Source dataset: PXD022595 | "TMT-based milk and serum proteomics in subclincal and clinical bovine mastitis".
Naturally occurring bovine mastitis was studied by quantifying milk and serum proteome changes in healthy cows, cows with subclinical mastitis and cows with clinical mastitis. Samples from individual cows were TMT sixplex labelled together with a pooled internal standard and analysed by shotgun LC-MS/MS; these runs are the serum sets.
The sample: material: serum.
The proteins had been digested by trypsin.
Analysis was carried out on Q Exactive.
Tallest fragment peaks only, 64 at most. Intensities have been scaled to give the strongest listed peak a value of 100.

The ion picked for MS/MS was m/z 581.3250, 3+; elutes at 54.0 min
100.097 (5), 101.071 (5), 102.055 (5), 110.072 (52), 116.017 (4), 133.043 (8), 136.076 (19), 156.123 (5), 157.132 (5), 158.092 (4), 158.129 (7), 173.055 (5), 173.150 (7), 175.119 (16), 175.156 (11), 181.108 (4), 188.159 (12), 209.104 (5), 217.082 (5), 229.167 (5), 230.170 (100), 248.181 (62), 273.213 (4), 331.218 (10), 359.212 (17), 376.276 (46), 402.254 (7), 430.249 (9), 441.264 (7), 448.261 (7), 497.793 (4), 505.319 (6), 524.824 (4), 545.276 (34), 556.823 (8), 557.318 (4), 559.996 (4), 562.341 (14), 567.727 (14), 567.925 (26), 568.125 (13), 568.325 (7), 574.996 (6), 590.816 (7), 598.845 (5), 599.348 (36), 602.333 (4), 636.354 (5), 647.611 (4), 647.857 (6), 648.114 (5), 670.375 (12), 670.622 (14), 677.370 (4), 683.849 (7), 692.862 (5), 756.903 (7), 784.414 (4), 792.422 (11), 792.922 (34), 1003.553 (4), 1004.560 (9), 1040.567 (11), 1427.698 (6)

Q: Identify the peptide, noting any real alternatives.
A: [TMT6plex]-EAN[Deamidated]YK[TMT6plex]DADK[TMT6plex] (almost certain, 99%)

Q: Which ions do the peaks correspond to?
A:
m/z 102.055: Imm-E
m/z 136.076: Imm-Y
m/z 230.170: cleaved tag
m/z 331.218: a1
m/z 359.212: b1
m/z 376.276: y1
m/z 402.254: a2
m/z 430.249: b2
m/z 545.276: b3
m/z 562.341: y3
m/z 590.816: b6++
m/z 599.348: y6++
m/z 636.354: internal N[Deamidated]YK[TMT6plex]
m/z 647.857: y7-H2O++
m/z 677.370: y4
m/z 683.849: b8++

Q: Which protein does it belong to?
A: Serum amyloid A protein (LOC104968478, E1BJF9), residues 90 to 98.

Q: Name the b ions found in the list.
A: b1, b2, b3, b6 and b8.

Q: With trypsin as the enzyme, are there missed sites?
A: n = 1; after K5.